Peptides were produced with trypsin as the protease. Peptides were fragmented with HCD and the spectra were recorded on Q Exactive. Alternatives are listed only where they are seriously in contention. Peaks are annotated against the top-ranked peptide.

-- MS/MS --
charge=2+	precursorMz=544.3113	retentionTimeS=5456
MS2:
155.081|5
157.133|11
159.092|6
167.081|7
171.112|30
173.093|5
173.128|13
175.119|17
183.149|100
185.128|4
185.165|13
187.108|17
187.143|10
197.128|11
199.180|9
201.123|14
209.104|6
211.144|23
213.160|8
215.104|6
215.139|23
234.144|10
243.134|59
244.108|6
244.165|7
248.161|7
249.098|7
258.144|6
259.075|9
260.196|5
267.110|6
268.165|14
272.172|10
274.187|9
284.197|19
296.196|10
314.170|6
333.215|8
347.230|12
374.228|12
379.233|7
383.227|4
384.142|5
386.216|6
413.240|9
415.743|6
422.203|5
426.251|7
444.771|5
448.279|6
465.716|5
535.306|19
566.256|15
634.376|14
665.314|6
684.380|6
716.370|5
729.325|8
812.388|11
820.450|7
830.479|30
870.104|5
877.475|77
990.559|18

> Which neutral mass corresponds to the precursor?
Taking the proton mass 1.00728 off the m/z and then multiplying by 2 gives 1086.608 Da.

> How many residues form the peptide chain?
10 amino acid residues.

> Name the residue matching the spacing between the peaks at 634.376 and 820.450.
The peaks are 186.074 apart, matching tryptophan (W) with residue mass 186.079.

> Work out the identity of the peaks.
  234.14 y2 +SK
  347.23 y3 +I
  448.28 y4 +T
  535.31 y5 +S
  634.38 y6 +V
  820.45 y7 +W
  877.48 y8 +G
  990.56 y9 +I
  211.14 b2 +PI
  268.17 b3 +G
  183.15 a2
  159.09 W immonium

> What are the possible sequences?
#1 PIGWVSTISK (prob. 99%)